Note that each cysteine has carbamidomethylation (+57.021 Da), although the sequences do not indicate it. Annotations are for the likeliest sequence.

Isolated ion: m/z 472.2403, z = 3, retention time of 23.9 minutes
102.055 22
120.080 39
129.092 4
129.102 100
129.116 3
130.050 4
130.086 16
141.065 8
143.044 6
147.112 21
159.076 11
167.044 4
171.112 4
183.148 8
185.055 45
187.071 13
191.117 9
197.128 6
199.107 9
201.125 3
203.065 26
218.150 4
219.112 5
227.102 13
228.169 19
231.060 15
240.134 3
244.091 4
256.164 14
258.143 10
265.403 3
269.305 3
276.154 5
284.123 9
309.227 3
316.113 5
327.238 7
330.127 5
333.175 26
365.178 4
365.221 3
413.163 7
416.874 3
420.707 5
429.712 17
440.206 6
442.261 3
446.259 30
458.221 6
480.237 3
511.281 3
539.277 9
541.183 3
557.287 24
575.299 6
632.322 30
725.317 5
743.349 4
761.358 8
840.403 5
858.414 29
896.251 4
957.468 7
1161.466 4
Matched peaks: none made
Plausible peptides: unknown

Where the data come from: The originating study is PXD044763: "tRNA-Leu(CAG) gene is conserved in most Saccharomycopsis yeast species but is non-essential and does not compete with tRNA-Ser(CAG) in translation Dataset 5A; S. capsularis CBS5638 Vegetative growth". Taxon: Saccharomycopsis capsularis. The sample: strain: CBS5638; material: cells; time: 3 days (vegetative growth); medium: YPD agar. The enzyme used for digestion was trypsin. Measured on Q Exactive (HCD).